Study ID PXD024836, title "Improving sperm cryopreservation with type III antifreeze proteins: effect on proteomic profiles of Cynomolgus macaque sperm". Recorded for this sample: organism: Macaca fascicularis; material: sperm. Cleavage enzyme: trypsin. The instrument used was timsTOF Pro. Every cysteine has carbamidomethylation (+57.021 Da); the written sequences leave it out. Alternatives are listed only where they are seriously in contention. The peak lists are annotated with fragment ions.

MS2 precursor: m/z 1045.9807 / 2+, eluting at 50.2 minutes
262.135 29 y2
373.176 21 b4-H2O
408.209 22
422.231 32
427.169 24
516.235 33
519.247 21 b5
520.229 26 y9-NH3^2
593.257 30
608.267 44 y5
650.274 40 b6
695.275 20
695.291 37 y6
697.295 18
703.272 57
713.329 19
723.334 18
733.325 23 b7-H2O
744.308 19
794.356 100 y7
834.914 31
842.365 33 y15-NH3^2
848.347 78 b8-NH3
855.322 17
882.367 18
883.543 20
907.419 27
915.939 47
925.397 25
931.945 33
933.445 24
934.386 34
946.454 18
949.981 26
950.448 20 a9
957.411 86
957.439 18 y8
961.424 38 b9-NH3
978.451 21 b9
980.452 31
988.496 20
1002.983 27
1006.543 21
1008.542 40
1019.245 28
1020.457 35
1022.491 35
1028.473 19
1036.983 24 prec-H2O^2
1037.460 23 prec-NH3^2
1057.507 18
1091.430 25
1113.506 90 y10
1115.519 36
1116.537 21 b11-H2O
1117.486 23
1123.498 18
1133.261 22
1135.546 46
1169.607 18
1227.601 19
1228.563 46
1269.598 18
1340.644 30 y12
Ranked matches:
* TTSTQMTNIGVYVSNMTDK (prob. 0.99)
PTMs: none | Molecular formula: C86H143N23O33S2 | Calculated mass: 2089.9660 Da | Mass error: -9.2 ppm | Measured neutral mass: 2089.947 Da | Cleavage: one end was not made by the enzyme | Order not shown by the fragments: T1-Q5, N8-I9, G10-V11, N15-T17, D18-K19